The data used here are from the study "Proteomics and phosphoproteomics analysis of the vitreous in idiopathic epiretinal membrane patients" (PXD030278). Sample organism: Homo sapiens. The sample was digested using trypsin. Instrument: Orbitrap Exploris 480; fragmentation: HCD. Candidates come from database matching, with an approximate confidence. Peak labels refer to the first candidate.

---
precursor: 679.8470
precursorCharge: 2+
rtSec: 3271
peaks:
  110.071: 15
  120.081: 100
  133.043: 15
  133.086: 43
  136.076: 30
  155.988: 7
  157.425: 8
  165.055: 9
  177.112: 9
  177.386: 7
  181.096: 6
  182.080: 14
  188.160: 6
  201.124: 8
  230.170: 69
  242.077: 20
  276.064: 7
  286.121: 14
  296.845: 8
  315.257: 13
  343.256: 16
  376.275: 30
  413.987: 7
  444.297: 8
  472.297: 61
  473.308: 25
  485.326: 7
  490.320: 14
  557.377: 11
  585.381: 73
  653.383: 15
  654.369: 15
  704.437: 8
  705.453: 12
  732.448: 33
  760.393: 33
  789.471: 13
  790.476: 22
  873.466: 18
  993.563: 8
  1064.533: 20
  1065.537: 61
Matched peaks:
182.080	y(1) +Y
343.256	b(1) +(tmt)-L
472.297	b(2) +E
585.381	b(3) +L
732.448	b(4) +F
789.471	b(5) +G
1064.533	b(7) +C(cam)D
315.257	a(1)
444.297	a(2)
276.064	int. C(cam)D
120.081	imm F
133.043	imm C(cam)
136.076	imm Y
230.170	cleaved tag
Assignment: (tmt)-LELFGC(cam)DIY 0.99
Mods: a TMT 6/10/11-plex tag on the N-terminus and carbamidomethylation on C6 | Formula: C60[13C]4H96N11[15N]O18S | Monoisotopic mass: 1357.6791 Da | Precursor error: +0.3 ppm | Cleavages seen: 7 of 8 | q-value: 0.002 | Species: Homo sapiens | Order taken from the database: C6-D7